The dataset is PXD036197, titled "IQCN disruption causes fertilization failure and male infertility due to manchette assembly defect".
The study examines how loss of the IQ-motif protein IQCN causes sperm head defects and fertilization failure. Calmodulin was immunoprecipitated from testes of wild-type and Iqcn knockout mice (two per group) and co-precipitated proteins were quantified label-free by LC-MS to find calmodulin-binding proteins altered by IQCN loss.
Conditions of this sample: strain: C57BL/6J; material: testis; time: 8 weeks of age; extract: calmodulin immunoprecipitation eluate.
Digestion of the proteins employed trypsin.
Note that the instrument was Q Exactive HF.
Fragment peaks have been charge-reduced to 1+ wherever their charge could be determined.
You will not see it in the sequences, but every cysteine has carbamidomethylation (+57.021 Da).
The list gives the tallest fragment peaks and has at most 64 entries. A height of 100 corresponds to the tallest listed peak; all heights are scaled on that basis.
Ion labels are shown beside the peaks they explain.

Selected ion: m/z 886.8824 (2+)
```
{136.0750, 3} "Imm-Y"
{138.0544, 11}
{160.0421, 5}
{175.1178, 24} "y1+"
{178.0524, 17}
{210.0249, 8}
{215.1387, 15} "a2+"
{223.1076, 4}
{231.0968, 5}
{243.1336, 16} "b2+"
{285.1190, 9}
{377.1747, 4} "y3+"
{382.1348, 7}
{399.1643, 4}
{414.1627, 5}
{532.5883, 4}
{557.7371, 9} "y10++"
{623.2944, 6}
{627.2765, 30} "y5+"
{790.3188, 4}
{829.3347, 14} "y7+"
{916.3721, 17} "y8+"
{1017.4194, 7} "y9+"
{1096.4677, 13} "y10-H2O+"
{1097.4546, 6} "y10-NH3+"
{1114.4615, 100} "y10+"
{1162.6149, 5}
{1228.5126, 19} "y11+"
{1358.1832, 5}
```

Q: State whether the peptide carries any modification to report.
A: The answer is no.

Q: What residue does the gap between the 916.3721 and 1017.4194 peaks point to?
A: The gap equals 101.0473 and corresponds to threonine (T), which has a residue mass of 101.0477.

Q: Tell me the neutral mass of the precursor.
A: (m/z − 1.00728) × 2 = 1771.750 Da.

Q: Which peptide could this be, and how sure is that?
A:
  LESGGTNPTSSDSYSDR | 99%

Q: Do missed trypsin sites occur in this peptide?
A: The peptide contains none.

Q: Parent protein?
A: Protein phosphatase 1 regulatory subunit 12B (Ppp1r12b, Q8BG95), residues 831 to 847.